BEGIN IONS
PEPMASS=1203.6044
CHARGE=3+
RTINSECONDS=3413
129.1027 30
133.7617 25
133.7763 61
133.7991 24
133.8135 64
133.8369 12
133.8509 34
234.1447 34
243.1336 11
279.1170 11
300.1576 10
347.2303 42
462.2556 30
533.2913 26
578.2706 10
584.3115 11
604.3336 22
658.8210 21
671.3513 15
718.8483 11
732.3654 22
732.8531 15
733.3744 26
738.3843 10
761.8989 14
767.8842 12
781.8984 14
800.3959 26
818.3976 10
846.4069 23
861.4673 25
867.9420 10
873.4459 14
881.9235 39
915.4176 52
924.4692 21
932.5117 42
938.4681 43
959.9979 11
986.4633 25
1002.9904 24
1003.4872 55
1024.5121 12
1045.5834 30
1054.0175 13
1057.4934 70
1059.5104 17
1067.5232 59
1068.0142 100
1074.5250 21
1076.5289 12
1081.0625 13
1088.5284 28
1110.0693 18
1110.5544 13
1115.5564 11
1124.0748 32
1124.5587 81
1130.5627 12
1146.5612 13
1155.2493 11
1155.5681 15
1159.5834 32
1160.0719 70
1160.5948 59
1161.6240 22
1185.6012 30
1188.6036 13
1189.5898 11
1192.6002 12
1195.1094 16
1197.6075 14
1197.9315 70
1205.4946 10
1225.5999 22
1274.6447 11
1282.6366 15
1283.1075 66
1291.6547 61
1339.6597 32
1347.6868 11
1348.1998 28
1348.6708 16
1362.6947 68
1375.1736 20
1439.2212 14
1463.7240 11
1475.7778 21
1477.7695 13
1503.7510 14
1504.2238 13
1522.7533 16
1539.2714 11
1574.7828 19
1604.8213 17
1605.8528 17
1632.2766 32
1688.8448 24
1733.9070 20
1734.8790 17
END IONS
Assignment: AGAERVSEDAAKMFVEALEEIAMDIAKEAADLSK (confident)
Formula: C154H254N40O55S2
Calculated mass: 3607.7750 Da
Precursor mass error: +4.5 ppm
Intensity explained: 51%
Cleavages seen: 27 of 33
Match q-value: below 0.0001
Protein: Archaeal histone A (HMmA, Q6M085)
Position in protein: 16-49
Residues the ladder does not order: A1-V6, S33-K34
Annotation: 1057.4934: b11, 1197.9315: parent-NH3^3, 1362.6947: y13, 1291.6547: y12, 1160.5948: y11, 1067.5232: b20^2, 1003.4872: b19^2 iso1, 915.4176: b9, 938.4681: b18^2, 932.5117: y9, 347.2303: y3, 881.9235: b17^2, 234.1447: y2, 1159.5834: b22^2, 1045.5834: y10, 462.2556: y4, 1185.6012: b12, 129.1027: y1-H2O, 1348.1998: y25^2 iso1, 733.3744: y7, 533.2913: y5, 800.3959: b8, 986.4633: b10, 861.4673: y8, 1002.9904: b19^2, 846.4069: b16^2, 732.3654: b14^2, 604.3336: y6, 658.8210: b13^2, 1475.7778: y14, 1604.8213: y15, 671.3513: b7, 781.8984: b15^2, 1197.6075: parent-H2O^3, 1504.2238: y28-H2O^2, 1115.5564: b21-NH3^2, 584.3115: b6, 1347.6868: y25^2, 279.1170: MF internal, 243.1336: LE internal, 1274.6447: y12-NH3, 1463.7240: b14, 738.3843: y14^2, 300.1576: VEA internal

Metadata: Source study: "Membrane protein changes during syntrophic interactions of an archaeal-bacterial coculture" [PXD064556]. Species listed for the study: Nitratidesulfovibrio vulgaris str. Hildenborough and Methanococcus maripaludis S2. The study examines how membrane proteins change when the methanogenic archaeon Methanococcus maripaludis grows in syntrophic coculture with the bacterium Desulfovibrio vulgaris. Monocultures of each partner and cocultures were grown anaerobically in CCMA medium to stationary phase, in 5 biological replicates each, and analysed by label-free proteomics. Conditions of this sample: treatment: monoculture; material: whole cells; medium: CCMA medium, anaerobic, 37 °C; time: stationary phase. enzyme=trypsin. The measurements used Orbitrap Exploris 480 as the mass spectrometer and HCD for fragmentation.